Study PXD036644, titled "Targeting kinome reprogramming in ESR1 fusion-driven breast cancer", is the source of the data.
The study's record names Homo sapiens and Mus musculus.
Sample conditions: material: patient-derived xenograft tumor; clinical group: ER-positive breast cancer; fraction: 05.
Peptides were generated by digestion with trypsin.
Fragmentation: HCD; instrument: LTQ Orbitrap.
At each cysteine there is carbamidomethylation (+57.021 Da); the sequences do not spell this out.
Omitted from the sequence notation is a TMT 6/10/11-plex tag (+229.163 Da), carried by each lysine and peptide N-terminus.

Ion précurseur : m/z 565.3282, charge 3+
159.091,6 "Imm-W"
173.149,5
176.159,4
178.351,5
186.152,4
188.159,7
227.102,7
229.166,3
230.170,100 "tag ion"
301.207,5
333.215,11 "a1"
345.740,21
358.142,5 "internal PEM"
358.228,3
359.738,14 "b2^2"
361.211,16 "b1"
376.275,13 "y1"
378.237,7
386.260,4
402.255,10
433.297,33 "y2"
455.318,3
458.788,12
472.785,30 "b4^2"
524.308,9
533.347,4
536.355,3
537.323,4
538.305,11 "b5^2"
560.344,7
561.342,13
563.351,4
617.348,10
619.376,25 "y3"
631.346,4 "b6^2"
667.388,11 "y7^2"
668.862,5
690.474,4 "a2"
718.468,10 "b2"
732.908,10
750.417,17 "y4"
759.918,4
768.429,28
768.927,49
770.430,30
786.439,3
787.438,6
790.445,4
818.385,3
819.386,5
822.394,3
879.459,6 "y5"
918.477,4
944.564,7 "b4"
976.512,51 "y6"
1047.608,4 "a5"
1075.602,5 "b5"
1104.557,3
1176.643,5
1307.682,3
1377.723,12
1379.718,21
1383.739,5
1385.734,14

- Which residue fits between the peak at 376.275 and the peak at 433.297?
  Gap: 57.022 | Match: glycine (G) | Residue mass: 57.021

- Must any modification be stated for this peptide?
  Negative.

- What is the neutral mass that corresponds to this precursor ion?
  1692.963 Da, which is the difference m/z − 1.00728 multiplied by 3.

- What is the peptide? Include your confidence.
  MKPEMWGK 0.99

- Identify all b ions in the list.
  b1, b2, b4, b5 and b6.

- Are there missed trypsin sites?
  No, none.